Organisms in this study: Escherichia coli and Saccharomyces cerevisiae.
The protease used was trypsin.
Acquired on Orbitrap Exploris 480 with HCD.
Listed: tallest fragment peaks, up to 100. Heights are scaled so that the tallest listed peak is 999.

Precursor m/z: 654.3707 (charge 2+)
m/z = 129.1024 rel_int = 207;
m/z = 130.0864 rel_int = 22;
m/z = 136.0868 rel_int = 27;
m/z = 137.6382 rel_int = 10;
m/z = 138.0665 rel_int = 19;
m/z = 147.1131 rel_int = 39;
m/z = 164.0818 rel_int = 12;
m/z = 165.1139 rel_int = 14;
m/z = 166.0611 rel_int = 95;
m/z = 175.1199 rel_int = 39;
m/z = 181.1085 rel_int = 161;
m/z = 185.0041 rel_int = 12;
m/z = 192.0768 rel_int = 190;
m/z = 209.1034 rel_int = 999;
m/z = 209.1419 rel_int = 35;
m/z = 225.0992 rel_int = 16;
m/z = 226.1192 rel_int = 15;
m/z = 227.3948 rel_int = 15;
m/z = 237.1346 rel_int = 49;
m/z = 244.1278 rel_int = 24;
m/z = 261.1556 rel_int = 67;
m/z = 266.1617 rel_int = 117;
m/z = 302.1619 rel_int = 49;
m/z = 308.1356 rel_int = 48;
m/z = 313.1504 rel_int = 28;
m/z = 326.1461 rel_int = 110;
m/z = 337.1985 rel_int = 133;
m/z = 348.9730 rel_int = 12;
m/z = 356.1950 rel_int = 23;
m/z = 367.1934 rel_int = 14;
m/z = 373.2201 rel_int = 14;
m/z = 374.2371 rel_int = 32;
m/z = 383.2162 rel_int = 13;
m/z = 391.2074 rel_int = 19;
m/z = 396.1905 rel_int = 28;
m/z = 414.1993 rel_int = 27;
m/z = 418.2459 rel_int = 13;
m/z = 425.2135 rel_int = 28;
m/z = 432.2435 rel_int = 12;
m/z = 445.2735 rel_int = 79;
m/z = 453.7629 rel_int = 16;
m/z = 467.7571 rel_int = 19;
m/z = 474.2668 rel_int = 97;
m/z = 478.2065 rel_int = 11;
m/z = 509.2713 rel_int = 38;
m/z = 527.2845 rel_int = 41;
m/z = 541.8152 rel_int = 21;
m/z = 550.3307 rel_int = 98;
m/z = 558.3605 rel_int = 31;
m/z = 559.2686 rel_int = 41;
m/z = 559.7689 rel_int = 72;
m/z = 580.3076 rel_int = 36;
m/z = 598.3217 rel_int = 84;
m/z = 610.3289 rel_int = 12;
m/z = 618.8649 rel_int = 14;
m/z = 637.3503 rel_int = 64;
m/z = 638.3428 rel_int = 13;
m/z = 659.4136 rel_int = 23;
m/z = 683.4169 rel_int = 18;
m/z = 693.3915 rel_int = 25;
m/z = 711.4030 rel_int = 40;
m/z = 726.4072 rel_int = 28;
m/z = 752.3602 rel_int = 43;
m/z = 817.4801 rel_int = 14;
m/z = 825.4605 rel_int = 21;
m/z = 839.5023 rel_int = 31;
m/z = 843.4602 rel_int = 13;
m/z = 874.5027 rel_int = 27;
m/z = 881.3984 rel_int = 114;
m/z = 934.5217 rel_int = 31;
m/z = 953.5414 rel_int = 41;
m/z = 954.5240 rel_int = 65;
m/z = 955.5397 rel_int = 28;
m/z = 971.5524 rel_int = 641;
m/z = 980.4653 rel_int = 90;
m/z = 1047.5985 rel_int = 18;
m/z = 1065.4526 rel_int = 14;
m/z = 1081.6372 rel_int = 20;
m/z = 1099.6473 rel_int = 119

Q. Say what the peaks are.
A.
147.1131  y1
261.1556  y2
374.2371  y3
445.2735  y4
558.3605  y5
659.4136  y6
817.4801  y8
874.5027  y9
971.5524  y10
1099.6473  y11
550.3307  y11²⁺
618.8649  y12²⁺
209.1034  b2
337.1985  b3
432.2435  b9²⁺
934.5217  b10
467.7571  b10²⁺
1047.5985  b11
129.1024  y1-H2O
130.0864  y1-NH3
244.1278  y2-NH3
953.5414  y10-H2O
954.5240  y10-NH3
1081.6372  y11-H2O
541.8152  y11-NH3²⁺
181.1085  a2
266.1617  HK internal
313.1504  PGSA internal
414.1993  PGSAT internal
527.2845  PGSATI internal

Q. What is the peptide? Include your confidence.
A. AHKPGSATIALNK
P(correct): 0.90